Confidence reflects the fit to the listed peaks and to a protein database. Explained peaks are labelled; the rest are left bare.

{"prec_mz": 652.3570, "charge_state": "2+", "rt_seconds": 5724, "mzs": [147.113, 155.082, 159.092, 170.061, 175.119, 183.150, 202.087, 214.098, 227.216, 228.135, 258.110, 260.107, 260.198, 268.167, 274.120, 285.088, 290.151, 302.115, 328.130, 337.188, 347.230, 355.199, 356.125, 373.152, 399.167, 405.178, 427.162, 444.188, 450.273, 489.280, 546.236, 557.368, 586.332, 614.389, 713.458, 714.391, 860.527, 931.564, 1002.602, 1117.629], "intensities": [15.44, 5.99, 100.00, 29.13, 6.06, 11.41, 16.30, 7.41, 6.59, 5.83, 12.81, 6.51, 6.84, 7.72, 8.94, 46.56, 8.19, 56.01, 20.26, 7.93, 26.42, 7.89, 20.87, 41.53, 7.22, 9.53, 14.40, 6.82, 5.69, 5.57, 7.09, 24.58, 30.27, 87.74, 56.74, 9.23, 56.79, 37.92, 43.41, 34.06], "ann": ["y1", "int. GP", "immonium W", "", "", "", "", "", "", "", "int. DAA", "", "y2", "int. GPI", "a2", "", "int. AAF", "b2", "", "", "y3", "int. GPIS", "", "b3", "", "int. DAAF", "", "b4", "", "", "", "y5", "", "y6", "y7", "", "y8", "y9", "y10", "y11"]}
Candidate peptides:
  WDAAFVGPISIK | near certain, 99%
Elemental formula: C63H94N14O16
Calculated monoisotopic mass: 1302.6972 Da
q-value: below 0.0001
Taxon: Danio rerio
Residues the ladder does not order: P8-I9

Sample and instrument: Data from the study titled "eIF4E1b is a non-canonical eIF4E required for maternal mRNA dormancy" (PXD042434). The sample comes from Danio rerio. Digestion: trypsin. Fragmented using HCD.